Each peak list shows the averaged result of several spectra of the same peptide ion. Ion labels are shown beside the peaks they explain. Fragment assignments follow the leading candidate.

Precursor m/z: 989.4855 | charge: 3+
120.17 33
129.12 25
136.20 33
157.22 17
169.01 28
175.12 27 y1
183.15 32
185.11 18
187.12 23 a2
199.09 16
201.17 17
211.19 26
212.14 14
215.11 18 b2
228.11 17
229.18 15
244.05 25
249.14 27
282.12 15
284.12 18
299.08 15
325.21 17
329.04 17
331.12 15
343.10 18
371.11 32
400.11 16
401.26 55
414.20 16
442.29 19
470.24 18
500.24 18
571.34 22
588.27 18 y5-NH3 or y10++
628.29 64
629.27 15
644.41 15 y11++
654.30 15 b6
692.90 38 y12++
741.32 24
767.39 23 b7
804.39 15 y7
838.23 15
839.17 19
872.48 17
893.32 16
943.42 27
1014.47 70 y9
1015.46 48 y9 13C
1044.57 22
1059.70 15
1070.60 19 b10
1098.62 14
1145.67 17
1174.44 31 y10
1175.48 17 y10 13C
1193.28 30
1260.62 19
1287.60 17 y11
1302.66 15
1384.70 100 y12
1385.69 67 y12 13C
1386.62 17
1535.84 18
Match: DVDPLNLTAMAC(cam)PALPLC(cam)PLAQTEAER - 90%
Mods: carbamidomethylation on C12 and carbamidomethylation on C18 | Elemental formula: C126H208N34O42S3 | Calculated monoisotopic mass: 2965.4348 Da | From protein: Sulfite reductase [ferredoxin], chloroplastic (SIR, O23813) | Residues: 483-509 | Organism: Zea mays | Order taken from the database: D1-V2, D3-N6, T8-M10, A11-L15, P19-L20, A21-E26

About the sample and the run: Taxon: Zea mays. Acquired with HCD fragmentation. MS2 resolution: low (0.5 m/z tolerance).